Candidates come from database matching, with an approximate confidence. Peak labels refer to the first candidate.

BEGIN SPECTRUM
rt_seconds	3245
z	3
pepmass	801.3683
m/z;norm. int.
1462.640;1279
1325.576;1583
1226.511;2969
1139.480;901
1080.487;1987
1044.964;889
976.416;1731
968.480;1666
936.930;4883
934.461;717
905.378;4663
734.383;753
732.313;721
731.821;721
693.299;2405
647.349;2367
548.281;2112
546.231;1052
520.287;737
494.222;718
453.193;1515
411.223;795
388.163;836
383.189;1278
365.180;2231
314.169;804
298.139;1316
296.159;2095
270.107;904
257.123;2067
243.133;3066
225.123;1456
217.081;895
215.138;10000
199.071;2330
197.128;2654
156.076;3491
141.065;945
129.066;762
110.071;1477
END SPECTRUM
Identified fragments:
215.138 → a2
936.930 → y17++
905.378 → y8
156.076 → y1
243.133 → b2
1226.511 → y11
693.299 → y6
647.349 → int. PAELHV
199.071 → int. SE-H2O
548.281 → int. PAELH
296.159 → b3-H2O
257.123 → y2
1080.487 → y20++
976.416 → y9
1325.576 → y12
453.193 → y8++
110.071 → immonium H
225.123 → b2-H2O
298.139 → int. EPA
1462.640 → y13
383.189 → b4-H2O
546.231 → y5
1139.480 → y10
217.081 → int. SE
1044.964 → y19++
388.163 → y3
314.169 → b3
411.223 → int. PAEL
129.066 → y2++
731.821 → y13++
Sequence: EIASEPAELHVSYAPDFGTMTH
Reliability: very high, 99%
Close rivals: none
Elemental formula: C106H156N26O36S
Explained intensity: 84%
Bond coverage: 14 of 21
Taxon: Homo sapiens
Precursor neutral mass: 2401.083 Da
Residues whose order the peaks leave open: E1-I2, S4-E5, P6-L9, P15-D16, G18-T19

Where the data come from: Sample from Homo sapiens. Fragmentation used: HCD.